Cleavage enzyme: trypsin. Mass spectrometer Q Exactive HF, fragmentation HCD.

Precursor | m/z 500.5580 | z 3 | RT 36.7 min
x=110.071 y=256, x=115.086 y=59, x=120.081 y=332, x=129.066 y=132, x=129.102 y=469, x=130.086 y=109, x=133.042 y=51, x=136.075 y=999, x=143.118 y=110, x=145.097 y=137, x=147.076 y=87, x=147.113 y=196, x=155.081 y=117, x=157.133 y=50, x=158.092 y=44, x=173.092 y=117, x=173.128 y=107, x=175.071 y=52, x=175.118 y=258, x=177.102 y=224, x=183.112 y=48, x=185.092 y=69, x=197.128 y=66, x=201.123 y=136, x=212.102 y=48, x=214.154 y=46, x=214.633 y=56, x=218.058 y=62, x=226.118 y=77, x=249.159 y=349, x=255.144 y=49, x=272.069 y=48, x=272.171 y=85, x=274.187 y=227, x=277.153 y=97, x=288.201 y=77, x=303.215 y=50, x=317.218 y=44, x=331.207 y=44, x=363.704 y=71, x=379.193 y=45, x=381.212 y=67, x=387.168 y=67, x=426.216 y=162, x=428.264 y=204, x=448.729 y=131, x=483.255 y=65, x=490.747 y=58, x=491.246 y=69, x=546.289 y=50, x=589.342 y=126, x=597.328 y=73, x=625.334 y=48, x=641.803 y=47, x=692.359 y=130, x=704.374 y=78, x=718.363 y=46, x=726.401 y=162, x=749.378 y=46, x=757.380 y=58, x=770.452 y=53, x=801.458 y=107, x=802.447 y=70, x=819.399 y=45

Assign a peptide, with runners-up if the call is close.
{"GC[+57.0215]YGDKDEFPGVR": 0.99}

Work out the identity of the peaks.
120.081,immonium F
133.042,immonium C(cam)
136.075,immonium Y
158.092,y1-NH3
175.118,y1
214.633,y4²⁺
218.058,b2
274.187,y2
331.207,y3
428.264,y4
641.803,y11²⁺
704.374,y6
819.399,y7

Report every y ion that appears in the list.
y1, y2, y3, y4, y6, y7 and y11.